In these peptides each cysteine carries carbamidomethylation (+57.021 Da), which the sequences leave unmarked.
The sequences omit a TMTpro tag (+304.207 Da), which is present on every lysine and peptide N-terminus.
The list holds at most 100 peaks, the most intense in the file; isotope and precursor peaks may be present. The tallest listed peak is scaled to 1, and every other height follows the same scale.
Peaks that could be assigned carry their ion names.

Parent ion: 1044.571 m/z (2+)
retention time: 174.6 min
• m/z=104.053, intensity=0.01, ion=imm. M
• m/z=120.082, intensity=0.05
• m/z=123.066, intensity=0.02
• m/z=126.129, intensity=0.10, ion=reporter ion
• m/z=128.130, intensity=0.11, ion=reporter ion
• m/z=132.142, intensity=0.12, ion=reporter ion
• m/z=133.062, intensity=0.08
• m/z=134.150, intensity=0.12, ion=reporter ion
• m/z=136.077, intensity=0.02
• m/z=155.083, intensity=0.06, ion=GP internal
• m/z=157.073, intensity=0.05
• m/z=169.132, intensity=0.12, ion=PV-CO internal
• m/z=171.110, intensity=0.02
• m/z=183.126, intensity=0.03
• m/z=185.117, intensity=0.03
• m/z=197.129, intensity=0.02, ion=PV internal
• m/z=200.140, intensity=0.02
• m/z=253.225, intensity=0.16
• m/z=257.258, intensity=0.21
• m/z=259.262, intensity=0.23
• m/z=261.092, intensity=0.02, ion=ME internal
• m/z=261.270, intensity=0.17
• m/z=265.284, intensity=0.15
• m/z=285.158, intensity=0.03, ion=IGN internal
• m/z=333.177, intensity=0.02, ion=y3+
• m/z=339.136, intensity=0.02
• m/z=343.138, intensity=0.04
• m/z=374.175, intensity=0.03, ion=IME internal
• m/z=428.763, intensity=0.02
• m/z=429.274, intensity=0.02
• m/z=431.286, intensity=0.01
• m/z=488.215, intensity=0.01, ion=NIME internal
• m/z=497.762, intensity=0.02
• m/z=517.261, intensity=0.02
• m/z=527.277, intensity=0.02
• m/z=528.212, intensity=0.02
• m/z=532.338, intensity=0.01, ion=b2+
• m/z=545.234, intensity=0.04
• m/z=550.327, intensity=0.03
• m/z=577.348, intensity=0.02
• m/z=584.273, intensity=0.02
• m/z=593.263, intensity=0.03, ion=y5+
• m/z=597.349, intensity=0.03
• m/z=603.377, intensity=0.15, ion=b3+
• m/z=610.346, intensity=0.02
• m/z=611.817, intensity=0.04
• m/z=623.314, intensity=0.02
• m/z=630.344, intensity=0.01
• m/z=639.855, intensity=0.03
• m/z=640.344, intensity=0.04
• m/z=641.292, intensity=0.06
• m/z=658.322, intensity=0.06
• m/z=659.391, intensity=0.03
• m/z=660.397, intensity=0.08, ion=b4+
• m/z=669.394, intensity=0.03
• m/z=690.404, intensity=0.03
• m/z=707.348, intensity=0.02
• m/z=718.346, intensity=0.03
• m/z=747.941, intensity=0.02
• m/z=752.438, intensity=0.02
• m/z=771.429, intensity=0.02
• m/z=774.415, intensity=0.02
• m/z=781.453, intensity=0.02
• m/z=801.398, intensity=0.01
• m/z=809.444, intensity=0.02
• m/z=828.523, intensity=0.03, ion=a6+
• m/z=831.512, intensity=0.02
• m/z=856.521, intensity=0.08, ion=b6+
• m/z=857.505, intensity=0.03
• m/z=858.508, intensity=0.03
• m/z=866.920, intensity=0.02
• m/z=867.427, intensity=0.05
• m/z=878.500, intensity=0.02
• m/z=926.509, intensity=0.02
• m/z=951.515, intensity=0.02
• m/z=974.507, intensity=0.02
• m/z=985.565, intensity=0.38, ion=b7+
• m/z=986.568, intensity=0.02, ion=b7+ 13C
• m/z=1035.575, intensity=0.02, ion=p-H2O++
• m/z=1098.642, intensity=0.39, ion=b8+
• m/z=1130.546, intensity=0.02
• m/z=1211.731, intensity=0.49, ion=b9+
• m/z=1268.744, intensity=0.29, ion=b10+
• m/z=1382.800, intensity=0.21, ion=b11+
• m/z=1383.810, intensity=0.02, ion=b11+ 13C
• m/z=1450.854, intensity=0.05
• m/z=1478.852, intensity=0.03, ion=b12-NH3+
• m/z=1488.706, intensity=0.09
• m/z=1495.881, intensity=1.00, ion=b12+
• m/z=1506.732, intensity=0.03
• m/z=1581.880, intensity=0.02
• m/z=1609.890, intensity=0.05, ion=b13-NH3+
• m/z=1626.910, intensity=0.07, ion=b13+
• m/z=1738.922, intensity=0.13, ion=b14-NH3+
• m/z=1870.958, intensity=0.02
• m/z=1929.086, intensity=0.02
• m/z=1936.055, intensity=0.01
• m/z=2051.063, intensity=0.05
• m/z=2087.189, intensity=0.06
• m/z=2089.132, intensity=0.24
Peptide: NLAGPVEIIGNIMEISN, high
PTMs: only the fixed ones; Formula: C85[13C]7H155N21[15N]2O29S

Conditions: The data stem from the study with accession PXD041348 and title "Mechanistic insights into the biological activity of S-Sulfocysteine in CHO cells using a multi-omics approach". Material from Cricetulus griseus was analysed. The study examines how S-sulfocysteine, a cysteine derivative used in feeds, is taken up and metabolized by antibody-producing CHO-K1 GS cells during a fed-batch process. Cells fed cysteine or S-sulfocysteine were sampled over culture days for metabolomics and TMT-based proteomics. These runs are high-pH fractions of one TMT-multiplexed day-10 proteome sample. Conditions of this sample: run type: fraction series; strain: CHO-K1 GS; material: cells; extract: tryptic peptides, high pH reversed-phase fraction; fraction: fraction 3. Cleavage enzyme: trypsin. The experiment used timsTOF Pro as its mass spectrometer.